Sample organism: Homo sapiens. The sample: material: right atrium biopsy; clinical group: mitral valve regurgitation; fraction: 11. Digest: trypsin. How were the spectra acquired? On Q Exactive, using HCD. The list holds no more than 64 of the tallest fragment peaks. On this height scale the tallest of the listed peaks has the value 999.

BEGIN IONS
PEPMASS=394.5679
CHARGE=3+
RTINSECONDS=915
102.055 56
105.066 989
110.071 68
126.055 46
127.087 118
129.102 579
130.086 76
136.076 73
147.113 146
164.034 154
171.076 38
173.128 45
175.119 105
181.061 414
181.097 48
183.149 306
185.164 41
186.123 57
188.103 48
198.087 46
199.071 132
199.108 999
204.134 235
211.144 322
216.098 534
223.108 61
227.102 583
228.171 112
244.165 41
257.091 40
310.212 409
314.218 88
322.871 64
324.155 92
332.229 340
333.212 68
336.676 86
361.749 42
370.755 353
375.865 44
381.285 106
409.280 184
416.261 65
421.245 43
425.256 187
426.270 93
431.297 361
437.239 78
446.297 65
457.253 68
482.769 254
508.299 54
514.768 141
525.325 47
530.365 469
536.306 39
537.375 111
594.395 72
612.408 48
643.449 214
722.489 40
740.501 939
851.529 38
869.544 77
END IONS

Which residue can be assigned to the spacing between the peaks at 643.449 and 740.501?
The gap is 97.052, which matches proline (P), residue mass 97.053.

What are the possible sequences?
SQPEPLVVKGK
Confidence: 99%

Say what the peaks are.
740.501 y(7) | 129.102 y(1)-H2O | 216.098 b(2) | 530.365 y(5) | 310.212 internal-PLV | 431.297 y(4) | 370.755 y(7)^2 | 332.229 y(3) | 204.134 y(2) | 643.449 y(6) | 409.280 internal-PLVV | 147.113 y(1) | 199.071 b(2)-NH3 | 537.375 internal-PLVVK | 426.270 y(8)-H2O^2 | 324.155 internal-PEP | 314.218 y(3)-H2O | 437.239 internal-PEPL | 869.544 y(8) | 130.086 y(1)-NH3 | 594.395 internal-PLVVKG | 322.871 y(9)^3 | 186.123 y(2)-H2O | 102.055 E immonium | 188.103 a(2) | 198.087 b(2)-H2O | 536.306 internal-PEPLV | 851.529 y(8)-H2O